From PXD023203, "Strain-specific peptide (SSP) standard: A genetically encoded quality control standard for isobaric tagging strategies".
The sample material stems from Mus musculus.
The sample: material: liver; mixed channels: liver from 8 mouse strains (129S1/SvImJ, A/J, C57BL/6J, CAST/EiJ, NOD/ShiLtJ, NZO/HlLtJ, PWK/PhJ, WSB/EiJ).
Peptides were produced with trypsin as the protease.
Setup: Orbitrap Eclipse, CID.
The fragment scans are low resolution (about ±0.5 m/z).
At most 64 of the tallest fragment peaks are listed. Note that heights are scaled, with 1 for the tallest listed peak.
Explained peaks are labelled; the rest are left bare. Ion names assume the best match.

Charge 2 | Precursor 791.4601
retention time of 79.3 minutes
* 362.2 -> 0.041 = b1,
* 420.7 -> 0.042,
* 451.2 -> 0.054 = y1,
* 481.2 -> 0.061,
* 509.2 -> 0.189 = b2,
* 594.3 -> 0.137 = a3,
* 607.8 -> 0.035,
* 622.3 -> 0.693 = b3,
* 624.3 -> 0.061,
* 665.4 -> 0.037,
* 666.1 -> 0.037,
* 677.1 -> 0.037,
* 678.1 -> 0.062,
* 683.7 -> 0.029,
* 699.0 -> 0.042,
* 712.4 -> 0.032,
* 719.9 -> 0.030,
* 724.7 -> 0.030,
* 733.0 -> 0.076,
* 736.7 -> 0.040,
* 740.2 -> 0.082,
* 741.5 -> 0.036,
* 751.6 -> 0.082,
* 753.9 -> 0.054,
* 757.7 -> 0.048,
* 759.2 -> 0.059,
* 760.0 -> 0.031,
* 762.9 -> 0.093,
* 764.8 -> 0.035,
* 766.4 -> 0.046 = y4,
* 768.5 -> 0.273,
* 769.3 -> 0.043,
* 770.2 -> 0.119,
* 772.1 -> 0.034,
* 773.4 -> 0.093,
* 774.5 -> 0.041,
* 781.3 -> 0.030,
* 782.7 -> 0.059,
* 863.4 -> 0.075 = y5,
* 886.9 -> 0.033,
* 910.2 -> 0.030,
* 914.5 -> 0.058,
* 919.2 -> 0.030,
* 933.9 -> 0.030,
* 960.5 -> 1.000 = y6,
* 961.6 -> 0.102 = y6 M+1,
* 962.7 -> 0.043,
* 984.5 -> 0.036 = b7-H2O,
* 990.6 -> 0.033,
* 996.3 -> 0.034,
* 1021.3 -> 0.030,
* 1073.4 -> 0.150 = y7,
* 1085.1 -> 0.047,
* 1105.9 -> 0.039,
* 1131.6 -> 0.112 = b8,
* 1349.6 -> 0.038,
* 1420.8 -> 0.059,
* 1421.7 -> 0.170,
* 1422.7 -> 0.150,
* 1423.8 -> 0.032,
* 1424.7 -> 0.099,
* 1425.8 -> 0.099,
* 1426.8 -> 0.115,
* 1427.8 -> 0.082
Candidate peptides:
- (tmtpro)-GFLPPAS(fo)EK(tmtpro), strong, 90%
Modified residues: a TMTpro tag on the N-terminus, formylation on S7 and a TMTpro tag on K9; Elemental formula: C61[13C]14H118N12[15N]4O20; Theoretical neutral mass: 1580.9059 Da; Error: -0.2 ppm; Intensity explained: 46%; Precursor neutral mass: 1580.906 Da; Residues whose order the peaks leave open: A6-E8